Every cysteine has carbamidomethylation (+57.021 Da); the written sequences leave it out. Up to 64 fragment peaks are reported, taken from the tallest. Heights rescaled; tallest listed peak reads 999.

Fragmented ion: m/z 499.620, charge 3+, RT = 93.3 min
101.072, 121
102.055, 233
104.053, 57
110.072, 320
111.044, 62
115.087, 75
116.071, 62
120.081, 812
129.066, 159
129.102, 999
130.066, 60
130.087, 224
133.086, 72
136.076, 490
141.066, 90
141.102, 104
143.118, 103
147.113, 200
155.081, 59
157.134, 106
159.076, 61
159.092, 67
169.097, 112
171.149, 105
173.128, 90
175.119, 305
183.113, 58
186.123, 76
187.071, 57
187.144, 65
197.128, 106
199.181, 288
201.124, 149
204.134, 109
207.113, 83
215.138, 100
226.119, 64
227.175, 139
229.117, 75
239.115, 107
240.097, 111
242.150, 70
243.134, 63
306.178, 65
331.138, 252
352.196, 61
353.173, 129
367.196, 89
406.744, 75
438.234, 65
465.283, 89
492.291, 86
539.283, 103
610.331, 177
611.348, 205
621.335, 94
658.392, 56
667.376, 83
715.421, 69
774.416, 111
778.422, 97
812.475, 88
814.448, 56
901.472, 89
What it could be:
- QQILLSFKTAYGK (99%)
Modifications: none
Matched intensity: 44%
From protein: Annexin A11 (ANXA11, P50995)
Position in protein: 236-248
Neutral mass: 1495.838 Da
Stretches of unproven order: Q1-L5
Ion assignments: 101.072 a1; 120.081 immonium F; 129.102 y1-H2O; 130.087 y1-NH3; 136.076 immonium Y; 147.113 y1; 186.123 y2-H2O; 204.134 y2; 239.115 b2-H2O; 240.097 b2-NH3; 352.196 b3-H2O; 367.196 y3; 438.234 y4; 465.283 b4-H2O; 539.283 y5; 667.376 y6; 812.475 b7-H2O; 814.448 y7; 901.472 y8

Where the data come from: Sample organism: Homo sapiens. Recorded for this sample: material: peripheral blood mononuclear cells; treatment: untreated control; extract: cytoplasmic proteins; method: LC-MS/MS, Q Exactive. Enzymatic digestion was performed using trypsin. Fragmentation used: HCD.